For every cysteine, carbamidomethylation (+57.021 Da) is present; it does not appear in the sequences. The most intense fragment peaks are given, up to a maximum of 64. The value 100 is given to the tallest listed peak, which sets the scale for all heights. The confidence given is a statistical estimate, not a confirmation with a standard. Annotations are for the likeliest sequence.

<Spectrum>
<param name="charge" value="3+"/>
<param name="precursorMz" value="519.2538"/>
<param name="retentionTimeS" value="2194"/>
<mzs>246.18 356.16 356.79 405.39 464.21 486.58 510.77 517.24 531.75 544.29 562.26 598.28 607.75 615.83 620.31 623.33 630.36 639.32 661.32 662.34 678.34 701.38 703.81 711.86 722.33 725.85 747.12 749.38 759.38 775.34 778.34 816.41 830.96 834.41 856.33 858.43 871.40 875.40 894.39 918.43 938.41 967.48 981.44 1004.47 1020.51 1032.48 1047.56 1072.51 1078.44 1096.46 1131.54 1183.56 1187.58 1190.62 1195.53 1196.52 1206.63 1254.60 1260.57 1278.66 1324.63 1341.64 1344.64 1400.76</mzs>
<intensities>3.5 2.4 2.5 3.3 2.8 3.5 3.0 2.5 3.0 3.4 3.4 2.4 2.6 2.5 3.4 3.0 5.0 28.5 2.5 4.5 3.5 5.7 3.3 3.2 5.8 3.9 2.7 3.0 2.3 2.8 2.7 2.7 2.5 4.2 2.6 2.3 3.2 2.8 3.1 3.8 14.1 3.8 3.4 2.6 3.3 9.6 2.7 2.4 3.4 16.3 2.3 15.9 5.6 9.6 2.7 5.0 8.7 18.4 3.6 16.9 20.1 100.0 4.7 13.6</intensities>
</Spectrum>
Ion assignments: 246.18 -> y2 +VK; 678.34 -> y6; 749.38 -> y7 +A; 1020.51 -> y9 +DR; 1183.56 -> y10 +Y; 1254.60 -> y11 +A; 1341.64 -> y12 +S; 1195.53 -> b11; 598.28 -> b11 2+; 661.32 -> y6-NH3; 1324.63 -> y12-NH3; 711.86 -> y13-H2O 2+; 1131.54 -> b11-CH4SO
Call: DVSAYDRAGLM[+15.9949]DVK
Posterior probability: 98%
Modifications: oxidation on M11
Formula: C65H106N18O24S
Calculated mass: 1554.7348 Da
Bond coverage: 8 of 13
Order taken from the database: D1-V2, D6-R7, G9-M11, V13-K14

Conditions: Digestion protease: trypsin. Recorded on timsTOF Pro.